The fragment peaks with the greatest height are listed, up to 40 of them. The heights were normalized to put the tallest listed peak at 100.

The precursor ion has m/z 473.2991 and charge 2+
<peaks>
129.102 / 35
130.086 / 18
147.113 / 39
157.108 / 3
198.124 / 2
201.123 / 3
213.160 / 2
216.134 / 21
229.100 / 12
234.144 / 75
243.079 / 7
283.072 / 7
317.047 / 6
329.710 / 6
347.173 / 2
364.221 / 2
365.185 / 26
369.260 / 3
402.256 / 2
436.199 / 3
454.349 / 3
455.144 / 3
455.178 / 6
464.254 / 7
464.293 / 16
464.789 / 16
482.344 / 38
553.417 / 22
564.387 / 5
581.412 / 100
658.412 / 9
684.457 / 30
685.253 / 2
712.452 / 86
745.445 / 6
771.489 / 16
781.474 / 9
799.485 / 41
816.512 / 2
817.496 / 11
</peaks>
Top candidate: RVLLVMSK
Match confidence: secure, 99%
Mods: none
Molecular formula: C42H80N12O10S
Mass error: -0.5 ppm
Matched intensity: 87%
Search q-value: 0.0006
Precursor neutral mass: 944.584 Da
Order not shown by the fragments: R1-L3
Marked peaks: 581.41 is b5; 712.45 is b6; 234.14 is y2; 799.49 is b7; 147.11 is y1; 482.34 is b4; 129.10 is y1-18; 684.46 is a6; 365.19 is y3; 553.42 is a5; 216.13 is y2-18; 130.09 is y1-17; 771.49 is a7; 464.29 is parent-18^2+; 464.79 is parent-17^2+; 781.47 is b7-18; 464.25 is y4; 564.39 is b5-17; 454.35 is a4; 369.26 is b3; 347.17 is y3-18; 213.16 is VL internal

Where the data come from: The sample material stems from Homo sapiens. Conditions of this sample: strain: humanized TK-NOG mouse; material: liver tissue lysate; treatment: LINC01018 RNA pull-down; extract: biotin-RNA pull-down eluate. Peptides were produced with trypsin as the protease. Acquisition details: instrument Orbitrap Fusion Lumos, fragmentation HCD.